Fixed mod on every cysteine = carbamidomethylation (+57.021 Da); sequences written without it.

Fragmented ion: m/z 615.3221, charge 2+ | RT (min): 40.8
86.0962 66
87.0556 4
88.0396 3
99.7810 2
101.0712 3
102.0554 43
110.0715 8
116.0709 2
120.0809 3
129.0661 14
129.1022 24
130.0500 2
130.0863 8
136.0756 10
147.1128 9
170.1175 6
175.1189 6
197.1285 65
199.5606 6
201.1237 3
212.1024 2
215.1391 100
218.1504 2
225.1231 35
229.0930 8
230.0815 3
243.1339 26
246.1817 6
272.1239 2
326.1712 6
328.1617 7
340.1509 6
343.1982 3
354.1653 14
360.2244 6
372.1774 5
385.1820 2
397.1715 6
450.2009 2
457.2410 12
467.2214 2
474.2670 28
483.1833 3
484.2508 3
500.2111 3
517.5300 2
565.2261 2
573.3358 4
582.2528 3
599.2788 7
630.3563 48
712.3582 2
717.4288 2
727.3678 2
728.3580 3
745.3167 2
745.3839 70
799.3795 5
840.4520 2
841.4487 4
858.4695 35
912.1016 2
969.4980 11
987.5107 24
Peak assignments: 215.1391 = a2+, 745.3839 = y7+, 86.0962 = L/I immonium, 630.3563 = y6+, 102.0554 = a1+, 858.4695 = y8+, 225.1231 = b2-H2O+, 474.2670 = y4+, 243.1339 = b2+, 987.5107 = y9+, 129.1022 = y1-H2O+, 354.1653 = b3-H2O+, 457.2410 = y4-NH3+, 969.4980 = y9-H2O+, 147.1128 = y1+, 229.0930 = internal-NN, 130.0863 = y1-NH3+, 328.1617 = internal-VNN, 360.2244 = y3+, 246.1817 = y2+, 372.1774 = b3+, 841.4487 = y8-NH3+, 87.0556 = N immonium, 573.3358 = y5+, 728.3580 = y7-NH3+, 343.1982 = y3-NH3+, 88.0396 = D immonium, 727.3678 = y7-H2O+, 840.4520 = y8-H2O+, 385.1820 = internal-GVNN, 272.1239 = internal-DGV
Proposed peptide: EIELDGVNNVK 99%
Mods: none | Chemical formula: C52H88N14O20 | Theoretical neutral mass: 1228.6299 Da | Mass error: -0.2 ppm | Matched intensity: 76% | Bond coverage: 9 of 10 | Measured neutral mass: 1228.630 Da | Order not shown by the fragments: E1-I2

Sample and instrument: The sample derives from Schistosoma mansoni. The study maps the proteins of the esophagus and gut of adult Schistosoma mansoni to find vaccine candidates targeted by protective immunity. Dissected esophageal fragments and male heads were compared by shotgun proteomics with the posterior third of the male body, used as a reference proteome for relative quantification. Conditions of this sample: material: esophageal fragment; time: adult, 45 days after mouse infection. Proteins were proteolysed with trypsin.